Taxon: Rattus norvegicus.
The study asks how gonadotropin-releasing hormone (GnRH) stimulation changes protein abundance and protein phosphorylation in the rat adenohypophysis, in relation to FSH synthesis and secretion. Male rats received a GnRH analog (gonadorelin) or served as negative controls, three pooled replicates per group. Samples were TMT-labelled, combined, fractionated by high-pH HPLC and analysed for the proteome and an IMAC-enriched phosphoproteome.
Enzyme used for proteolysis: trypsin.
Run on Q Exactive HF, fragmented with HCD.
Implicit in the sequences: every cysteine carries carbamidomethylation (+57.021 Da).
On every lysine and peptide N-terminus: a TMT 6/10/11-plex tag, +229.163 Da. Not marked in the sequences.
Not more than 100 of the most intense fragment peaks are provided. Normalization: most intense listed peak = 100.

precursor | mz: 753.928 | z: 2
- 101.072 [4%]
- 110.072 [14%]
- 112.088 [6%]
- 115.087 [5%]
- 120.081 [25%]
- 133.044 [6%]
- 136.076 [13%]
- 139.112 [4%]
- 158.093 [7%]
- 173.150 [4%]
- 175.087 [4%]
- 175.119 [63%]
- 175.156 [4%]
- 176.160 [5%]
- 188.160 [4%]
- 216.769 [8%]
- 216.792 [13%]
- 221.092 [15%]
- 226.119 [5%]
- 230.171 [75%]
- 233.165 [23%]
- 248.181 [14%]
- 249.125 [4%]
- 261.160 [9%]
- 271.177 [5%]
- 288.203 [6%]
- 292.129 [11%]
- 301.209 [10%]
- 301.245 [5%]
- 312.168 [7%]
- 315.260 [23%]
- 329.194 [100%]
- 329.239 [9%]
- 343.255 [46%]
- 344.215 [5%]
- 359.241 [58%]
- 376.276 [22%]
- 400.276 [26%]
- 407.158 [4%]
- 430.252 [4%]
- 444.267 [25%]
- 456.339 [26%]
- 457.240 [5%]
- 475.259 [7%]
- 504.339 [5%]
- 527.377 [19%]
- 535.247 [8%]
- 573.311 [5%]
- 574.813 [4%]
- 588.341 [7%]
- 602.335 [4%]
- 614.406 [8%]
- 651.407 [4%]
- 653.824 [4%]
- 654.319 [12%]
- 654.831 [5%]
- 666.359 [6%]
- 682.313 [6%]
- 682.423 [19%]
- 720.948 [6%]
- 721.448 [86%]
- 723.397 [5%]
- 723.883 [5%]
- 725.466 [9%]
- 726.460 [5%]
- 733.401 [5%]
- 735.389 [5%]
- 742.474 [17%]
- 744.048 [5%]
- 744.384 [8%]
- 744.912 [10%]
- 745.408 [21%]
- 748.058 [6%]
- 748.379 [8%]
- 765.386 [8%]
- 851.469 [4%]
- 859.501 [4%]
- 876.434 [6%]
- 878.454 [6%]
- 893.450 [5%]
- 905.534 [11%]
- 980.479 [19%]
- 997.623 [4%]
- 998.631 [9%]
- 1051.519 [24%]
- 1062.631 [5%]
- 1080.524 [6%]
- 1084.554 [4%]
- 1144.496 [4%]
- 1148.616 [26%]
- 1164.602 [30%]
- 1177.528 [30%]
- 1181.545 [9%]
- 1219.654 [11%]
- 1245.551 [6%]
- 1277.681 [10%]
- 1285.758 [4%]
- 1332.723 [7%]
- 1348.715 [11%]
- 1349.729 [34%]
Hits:
* LLASQYQDAIR (confidence 0.99)
Calculated mass: 1505.8405 Da | Matched intensity: 40% | Cleavages seen: 9 of 10 | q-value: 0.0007 | Observed mass: 1505.841 Da | Specificity: one end was not made by the enzyme
What each peak is: y_1 +R = 175.119; y_2 +I = 288.203; y_3 +A = 359.241; y_6 +YQD = 765.386; y_7 +Q = 893.450; y_8 +S = 980.479; y_9 +A = 1051.519; y_10 +L = 1164.602; b_1 +L = 343.255; b_2 +L = 456.339; b_3 +A = 527.377; b_4 +S = 614.406; b_5 +Q = 742.474; b_6 +Y = 905.534; b_8 +QD = 1148.616; b_9 +A = 1219.654; y_1-NH3 = 158.093; y_2-NH3 = 271.177; y_4-NH3 = 457.240; a_1 = 315.260; precursor-NH3++ = 745.408; internal-YQD = 407.158; Q immonium = 101.072; R-NH3 immonium = 112.088; Y immonium = 136.076; whole tag = 230.171